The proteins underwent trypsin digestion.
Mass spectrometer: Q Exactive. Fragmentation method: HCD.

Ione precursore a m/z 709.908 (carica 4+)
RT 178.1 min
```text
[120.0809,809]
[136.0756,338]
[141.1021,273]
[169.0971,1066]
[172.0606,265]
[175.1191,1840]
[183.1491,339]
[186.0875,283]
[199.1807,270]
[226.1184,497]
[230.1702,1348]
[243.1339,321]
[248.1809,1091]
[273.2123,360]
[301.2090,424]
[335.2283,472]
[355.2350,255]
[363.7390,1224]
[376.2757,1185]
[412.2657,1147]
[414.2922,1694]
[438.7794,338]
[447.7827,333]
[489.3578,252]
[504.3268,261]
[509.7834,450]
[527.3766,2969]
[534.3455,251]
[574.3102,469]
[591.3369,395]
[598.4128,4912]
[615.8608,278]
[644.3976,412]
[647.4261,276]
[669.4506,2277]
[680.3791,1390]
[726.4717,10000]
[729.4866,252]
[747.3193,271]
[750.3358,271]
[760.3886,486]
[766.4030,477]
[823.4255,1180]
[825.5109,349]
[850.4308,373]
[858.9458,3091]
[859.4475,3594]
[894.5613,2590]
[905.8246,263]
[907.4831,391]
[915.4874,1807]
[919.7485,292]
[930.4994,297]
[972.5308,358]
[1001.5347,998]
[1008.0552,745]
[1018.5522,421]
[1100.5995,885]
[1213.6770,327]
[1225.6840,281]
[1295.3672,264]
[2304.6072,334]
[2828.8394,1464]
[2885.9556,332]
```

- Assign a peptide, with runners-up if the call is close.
  (+229.16)-ALLAAGPALIANGDELVAAVWPYRR
ID confidence: near certain, 99%
Also possible: n/a

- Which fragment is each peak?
  136.0756	imm. Y
141.1021	int. PA-CO
169.0971	int. PA
175.1191	y1
186.0875	int. AN
226.1184	int. AGP
230.1702	intact tag
243.1339	int. EL
273.2123	a1
301.2090	b1
355.2350	int. LVAA
414.2922	b2
509.7834	y8(2+)
527.3766	b3
574.3102	y4-NH3
591.3369	y4
598.4128	b4
615.8608	y10(2+)
669.4506	b5
680.3791	y11(2+)
726.4717	b6
760.3886	y5-NH3
766.4030	y13(2+)
823.4255	y14(2+)
850.4308	y15-NH3(2+)
858.9458	y15(2+)
859.4475	y15(2+) isotope
894.5613	b8
915.4874	y16(2+)
930.4994	y7-NH3
1001.5347	y8-NH3
1018.5522	y8
1100.5995	y9-NH3
1213.6770	y10-NH3